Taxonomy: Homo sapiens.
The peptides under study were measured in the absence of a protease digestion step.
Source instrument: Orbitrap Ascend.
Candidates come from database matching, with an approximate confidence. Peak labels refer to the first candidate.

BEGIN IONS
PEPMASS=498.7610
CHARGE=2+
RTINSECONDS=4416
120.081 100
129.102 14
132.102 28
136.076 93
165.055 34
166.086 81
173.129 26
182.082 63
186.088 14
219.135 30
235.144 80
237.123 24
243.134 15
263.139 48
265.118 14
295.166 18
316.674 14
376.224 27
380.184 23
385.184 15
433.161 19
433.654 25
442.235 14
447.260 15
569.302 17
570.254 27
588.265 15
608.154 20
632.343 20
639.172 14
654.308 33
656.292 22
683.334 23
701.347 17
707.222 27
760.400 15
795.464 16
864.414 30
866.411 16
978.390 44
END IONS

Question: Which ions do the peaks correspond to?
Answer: 120.08 -> imm F, 136.08 -> imm Y, 166.09 -> y1, 186.09 -> internal GQ, 235.14 -> a2, 237.12 -> y2, 263.14 -> b2, 376.22 -> b3, 385.18 -> internal AGQQ, 447.26 -> b4, 632.34 -> b6, 760.40 -> b7

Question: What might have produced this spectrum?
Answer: VYIAGQQAF (prob. 99%)

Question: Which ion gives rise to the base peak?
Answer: At m/z 120.081: imm F, corresponding to the immonium ion of phenylalanine.

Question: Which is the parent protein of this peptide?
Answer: Heterogeneous nuclear ribonucleoprotein L-like (HNRNPLL, Q8WVV9), residues 136 to 144.

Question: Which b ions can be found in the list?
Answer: b2, b3, b4, b6 and b7.